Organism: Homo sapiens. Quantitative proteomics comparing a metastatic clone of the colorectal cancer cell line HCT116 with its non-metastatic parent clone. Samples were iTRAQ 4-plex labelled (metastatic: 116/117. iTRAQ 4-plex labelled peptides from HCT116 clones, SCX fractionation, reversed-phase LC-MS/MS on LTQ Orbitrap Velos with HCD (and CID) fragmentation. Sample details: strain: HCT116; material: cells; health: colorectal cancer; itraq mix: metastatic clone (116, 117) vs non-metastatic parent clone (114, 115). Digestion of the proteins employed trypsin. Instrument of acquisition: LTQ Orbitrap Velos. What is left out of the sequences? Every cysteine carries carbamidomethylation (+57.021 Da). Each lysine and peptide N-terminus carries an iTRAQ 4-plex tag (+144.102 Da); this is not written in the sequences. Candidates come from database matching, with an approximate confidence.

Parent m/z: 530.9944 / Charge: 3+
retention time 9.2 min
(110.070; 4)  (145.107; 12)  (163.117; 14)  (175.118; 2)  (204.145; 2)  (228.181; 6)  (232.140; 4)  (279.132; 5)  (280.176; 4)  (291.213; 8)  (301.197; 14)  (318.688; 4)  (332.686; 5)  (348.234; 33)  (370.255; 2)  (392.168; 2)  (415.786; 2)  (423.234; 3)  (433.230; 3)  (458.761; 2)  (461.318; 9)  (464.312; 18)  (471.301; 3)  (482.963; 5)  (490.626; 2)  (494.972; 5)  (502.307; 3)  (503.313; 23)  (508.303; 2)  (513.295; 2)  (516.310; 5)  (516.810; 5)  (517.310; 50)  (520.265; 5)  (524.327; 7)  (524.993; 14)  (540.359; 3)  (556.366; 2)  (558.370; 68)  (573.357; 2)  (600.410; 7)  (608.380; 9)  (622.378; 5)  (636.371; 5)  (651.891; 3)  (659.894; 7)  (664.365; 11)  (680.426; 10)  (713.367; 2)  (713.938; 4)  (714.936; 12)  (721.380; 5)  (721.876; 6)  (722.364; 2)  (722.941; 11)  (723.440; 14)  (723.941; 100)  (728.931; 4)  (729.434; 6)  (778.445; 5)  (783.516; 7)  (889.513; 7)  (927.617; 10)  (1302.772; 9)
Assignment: SCKPKPIGK
Probability: 0.90
Modifications: only the fixed ones
Chemical formula: C60[13C]12H127N17[15N]4O16S
Calculated monoisotopic mass: 1589.9774 Da
Bonds covered: 8 of 8
Protein: C-1-tetrahydrofolate synthase, cytoplasmic (MTHFD1, P11586)
Location: 325-333
Protein's organism: Homo sapiens
Fragment ions:
145.107	tag ion
204.145	a1
232.140	b1
291.213	y1
332.686	b3(2+)
348.234	y2
370.255	internal-KP
392.168	b2
415.786	y5(2+)
433.230	internal-CK
461.318	y3
464.312	y6(2+)
508.303	b5-H2O(2+)
517.310	b5(2+)
524.993	p-H2O(3+)
540.359	y4-H2O
558.370	y4
600.410	y7(2+)
622.378	b7(2+)
636.371	a3
664.365	b3
680.426	y8(2+)
927.617	y6